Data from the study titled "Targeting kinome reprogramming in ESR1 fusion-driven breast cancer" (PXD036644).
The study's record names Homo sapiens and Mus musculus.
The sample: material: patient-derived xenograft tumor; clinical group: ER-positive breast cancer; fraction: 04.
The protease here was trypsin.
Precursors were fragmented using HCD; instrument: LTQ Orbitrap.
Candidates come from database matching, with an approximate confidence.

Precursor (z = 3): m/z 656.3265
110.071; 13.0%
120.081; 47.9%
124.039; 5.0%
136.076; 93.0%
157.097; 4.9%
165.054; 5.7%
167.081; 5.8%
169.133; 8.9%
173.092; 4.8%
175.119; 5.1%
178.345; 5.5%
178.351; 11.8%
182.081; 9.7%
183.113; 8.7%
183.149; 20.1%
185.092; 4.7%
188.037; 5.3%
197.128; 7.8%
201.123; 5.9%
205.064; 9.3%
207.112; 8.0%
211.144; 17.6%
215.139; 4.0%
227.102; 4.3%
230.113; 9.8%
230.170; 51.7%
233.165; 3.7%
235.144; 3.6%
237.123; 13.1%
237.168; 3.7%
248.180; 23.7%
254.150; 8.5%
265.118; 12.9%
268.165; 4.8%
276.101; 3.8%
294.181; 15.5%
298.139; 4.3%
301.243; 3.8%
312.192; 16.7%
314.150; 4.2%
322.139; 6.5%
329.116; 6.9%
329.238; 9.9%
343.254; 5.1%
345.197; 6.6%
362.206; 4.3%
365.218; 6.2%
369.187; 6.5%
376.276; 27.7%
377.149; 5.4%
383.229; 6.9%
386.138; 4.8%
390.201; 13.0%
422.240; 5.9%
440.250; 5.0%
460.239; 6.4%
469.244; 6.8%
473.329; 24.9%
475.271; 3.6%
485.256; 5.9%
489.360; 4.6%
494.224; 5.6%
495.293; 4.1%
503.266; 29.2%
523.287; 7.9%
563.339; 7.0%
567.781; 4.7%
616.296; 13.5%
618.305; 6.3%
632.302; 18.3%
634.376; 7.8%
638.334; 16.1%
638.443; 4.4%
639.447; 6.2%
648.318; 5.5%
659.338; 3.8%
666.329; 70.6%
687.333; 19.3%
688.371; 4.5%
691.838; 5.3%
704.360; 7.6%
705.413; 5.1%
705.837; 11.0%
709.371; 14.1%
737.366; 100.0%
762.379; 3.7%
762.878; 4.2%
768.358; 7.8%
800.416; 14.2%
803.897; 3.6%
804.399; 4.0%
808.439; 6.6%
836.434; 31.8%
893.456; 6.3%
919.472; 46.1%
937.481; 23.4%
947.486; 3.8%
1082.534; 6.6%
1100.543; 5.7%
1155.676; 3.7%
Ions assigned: 182.081 y1+; 329.116 y2+; 386.138 y3+; 768.358 y7+; 345.197 b1+; 503.266 b3+; 666.329 b4+; 737.366 b5+; 836.434 b6+; 937.481 b7+; 1100.543 b8+; 265.118 y2-CH4SO+; 322.139 y3-CH4SO+; 494.224 y5-CH4SO+; 704.360 y7-CH4SO+; 485.256 b3-H2O+; 648.318 b4-H2O+; 919.472 b7-H2O+; 1082.534 b8-H2O+; 475.271 a3+; 638.334 a4+; 709.371 a5+; 808.439 a6+; 230.113 int. TAG; 276.101 int. AGM[Oxidation]; 294.181 int. PLT-H2O; 312.192 int. PLT; 377.149 int. TAGM[Oxidation]; 383.229 int. PLTA; 440.250 int. PLTAG; 136.076 imm Y; 230.170 cleaved tag
ID: [TMT6plex]-DGTYAVTYVPLTAGM[Oxidation]Y
Estimated probability: 99%
Close rivals: none close
Modified residues: a TMT 6/10/11-plex tag on the N-terminus and oxidation on M15 | Molecular formula: C87[13C]4H136N17[15N]O28S | Monoisotopic mass: 1965.9597 Da | Precursor error: -1.0 ppm | Backbone bonds with an ion: 11 of 15 | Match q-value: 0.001 | Measured neutral mass: 1965.958 Da | Cleavage: one end was not made by the enzyme